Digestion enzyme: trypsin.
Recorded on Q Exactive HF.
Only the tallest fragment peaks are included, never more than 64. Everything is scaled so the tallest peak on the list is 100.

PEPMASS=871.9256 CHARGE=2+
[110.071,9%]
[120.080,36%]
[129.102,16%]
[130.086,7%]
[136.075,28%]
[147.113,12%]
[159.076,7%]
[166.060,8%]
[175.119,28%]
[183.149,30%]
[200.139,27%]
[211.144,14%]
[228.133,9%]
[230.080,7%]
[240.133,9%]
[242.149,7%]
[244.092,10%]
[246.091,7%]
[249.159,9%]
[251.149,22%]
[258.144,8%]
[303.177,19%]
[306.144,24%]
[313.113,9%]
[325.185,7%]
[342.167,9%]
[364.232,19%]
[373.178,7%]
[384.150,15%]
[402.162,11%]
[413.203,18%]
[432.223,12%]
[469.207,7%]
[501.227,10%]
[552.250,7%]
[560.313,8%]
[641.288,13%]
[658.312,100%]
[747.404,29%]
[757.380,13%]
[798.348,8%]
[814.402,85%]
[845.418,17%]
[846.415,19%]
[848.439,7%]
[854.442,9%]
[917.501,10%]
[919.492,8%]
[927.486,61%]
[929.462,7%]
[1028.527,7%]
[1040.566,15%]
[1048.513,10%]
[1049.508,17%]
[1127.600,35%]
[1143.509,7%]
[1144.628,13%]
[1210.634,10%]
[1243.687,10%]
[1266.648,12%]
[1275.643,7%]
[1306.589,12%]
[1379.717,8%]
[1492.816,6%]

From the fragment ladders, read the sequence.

The neutral mass of the precursor (m/z 871.9256, 2+) is 1741.837 Da.

Take water plus a proton (19.018) as the start and read the y series from the C-terminus:
y1 175.119: +156.101 = R
y2 303.177: +128.058 = Q
y3 432.223: +129.046 = E
y5 658.312: +226.089 = tentatively E + P, order unknown
y6 757.380: +99.068 = V
y7 814.402: +57.022 = G
y8 927.486: +113.084 = L/I
y9 1040.566: +113.080 = L/I
y10 1127.600: +87.034 = S
The whole peptide (MH+) lies 615.24 above the last y ion, matching residues left unassigned

Series: b; read from: N-terminus; start: a proton (1.007):
b2 159.076: +158.069 = tentatively A + S, or G + T, order unknown
b3 306.144: +147.068 = F
b4 469.207: +163.063 = Y

Given the precursor mass, the b ion at 469.207 and the y ion at 1127.600 break bonds that are 147.04 apart: M(+15.99)

So far the sequence reads (158.069 Da)FYM(ox)SLLGV(226.089 Da)EQR, with masses in place of the unread parts. Each L may be isoleucine.

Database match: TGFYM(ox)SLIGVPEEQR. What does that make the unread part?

158.069 Da is TG, whose residues add up to 158.069.
226.089 Da is PE, whose residues add up to 226.095.
Calculated mass 1741.835 Da; observed 1741.837 Da.

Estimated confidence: 0.99
Matched peaks:
immonium F: 120.080
immonium Y: 136.075
b2+: 159.076
y1+: 175.119
y2+: 303.177
b3+: 306.144
y3+: 432.223
b4+: 469.207
y5-NH3+: 641.288
y5+: 658.312
y6+: 757.380
b7-H2O+: 798.348
y7+: 814.402
y8+: 927.486
y9+: 1040.566
y10+: 1127.600
y11-CH4SO+: 1210.634